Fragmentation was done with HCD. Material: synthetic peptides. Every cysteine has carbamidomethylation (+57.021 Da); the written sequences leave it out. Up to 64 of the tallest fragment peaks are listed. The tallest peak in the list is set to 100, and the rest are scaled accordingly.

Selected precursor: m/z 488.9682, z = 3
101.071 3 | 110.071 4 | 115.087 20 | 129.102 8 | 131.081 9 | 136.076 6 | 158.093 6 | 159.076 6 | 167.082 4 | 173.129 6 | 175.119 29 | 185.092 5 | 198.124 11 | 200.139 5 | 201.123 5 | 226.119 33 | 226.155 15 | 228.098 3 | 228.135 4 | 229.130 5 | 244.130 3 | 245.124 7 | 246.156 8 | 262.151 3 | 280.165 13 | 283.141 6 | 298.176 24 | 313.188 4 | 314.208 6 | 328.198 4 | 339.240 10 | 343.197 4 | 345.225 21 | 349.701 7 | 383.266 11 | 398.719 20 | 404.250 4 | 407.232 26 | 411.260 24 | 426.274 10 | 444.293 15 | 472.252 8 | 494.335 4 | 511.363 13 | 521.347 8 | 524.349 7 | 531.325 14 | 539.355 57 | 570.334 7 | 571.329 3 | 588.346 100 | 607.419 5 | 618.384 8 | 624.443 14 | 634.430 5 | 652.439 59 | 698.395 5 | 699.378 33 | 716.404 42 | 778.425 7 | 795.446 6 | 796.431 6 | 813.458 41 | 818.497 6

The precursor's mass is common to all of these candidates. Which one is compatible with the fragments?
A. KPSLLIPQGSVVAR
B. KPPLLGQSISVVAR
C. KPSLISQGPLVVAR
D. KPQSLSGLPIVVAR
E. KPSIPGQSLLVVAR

A

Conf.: 0.99
Annotated peaks: 175.119 y1, 246.156 y2, 345.225 y3, 444.293 y4, 531.325 y5, 588.346 y6, 716.404 y7, 813.458 y8, 407.232 y8^2, 226.155 b2, 313.188 b3, 426.274 b4, 539.355 b5, 652.439 b6, 158.093 y1-NH3, 229.130 y2-NH3, 328.198 y3-NH3, 570.334 y6-H2O, 698.395 y7-H2O, 699.378 y7-NH3, 349.701 y7-H2O^2, 795.446 y8-H2O, 796.431 y8-NH3, 398.719 y8-NH3^2, 521.347 b5-H2O, 634.430 b6-H2O, 511.363 a5, 624.443 a6, 167.082 internal PS-H2O, 173.129 internal SL-CO, 185.092 internal PS, 198.124 internal PQ-CO, 201.123 internal SL, 226.119 internal PQ, 244.130 internal GSV, 280.165 internal PSL-H2O, 283.141 internal PQG, 298.176 internal PSL, 314.208 internal SLL, 343.197 internal GSVV, 411.260 internal PSLL, 101.071 immonium Q